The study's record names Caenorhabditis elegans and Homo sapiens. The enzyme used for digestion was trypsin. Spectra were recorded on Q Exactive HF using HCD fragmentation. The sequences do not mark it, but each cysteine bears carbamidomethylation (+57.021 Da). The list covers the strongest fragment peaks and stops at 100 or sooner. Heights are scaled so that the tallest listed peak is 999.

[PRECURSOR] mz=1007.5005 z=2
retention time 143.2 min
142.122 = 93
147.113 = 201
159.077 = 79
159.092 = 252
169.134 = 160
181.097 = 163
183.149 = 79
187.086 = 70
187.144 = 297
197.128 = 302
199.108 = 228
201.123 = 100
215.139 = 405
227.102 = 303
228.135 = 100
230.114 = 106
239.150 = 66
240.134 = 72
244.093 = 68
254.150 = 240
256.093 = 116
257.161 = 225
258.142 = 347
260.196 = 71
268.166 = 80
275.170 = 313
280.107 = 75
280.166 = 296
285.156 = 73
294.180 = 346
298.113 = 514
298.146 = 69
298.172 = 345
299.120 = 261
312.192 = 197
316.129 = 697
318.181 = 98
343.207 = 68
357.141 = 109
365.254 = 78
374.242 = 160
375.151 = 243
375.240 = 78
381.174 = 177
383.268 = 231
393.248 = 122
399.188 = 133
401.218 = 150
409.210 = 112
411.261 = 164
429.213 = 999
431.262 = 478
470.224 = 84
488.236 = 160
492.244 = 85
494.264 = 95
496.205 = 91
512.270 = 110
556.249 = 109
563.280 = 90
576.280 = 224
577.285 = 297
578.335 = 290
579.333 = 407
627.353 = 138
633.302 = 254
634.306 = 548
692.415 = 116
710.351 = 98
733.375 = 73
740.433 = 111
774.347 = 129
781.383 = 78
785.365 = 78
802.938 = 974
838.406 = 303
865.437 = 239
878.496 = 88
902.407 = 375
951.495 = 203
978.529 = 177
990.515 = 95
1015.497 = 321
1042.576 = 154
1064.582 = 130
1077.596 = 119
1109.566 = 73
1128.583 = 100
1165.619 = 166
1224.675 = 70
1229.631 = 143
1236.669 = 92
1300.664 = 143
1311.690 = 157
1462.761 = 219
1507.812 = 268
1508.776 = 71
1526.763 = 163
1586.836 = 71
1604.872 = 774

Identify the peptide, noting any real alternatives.
LTGTDPEATIIGAFAM(ox)FDK
Probability correct: 0.99

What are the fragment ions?
* 147.113 = y1
* 409.210 = y3
* 556.249 = y4
* 774.347 = y6
* 902.407 = y8
* 1015.497 = y9
* 1128.583 = y10
* 1229.631 = y11
* 1300.664 = y12
* 1526.763 = y14
* 215.139 = b2
* 488.236 = b5
* 785.365 = b8
* 492.244 = y4-CH4SO
* 563.280 = y5-CH4SO
* 710.351 = y6-CH4SO
* 838.406 = y8-CH4SO
* 951.495 = y9-CH4SO
* 1064.582 = y10-CH4SO
* 1236.669 = y12-CH4SO
* 1462.761 = y14-CH4SO
* 197.128 = b2-H2O
* 254.150 = b3-H2O
* 470.224 = b5-H2O
* 187.144 = a2

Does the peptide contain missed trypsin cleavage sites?
No missed cleavages.

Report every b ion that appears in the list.
b2, b5 and b8.

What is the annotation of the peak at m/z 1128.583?
m/z 1128.583 corresponds to y10, i.e. the last 10 residues (IIGAFAMFDK), charge 1+.

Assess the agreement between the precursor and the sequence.
Calc. m/z 1007.4955, error +4.9 ppm.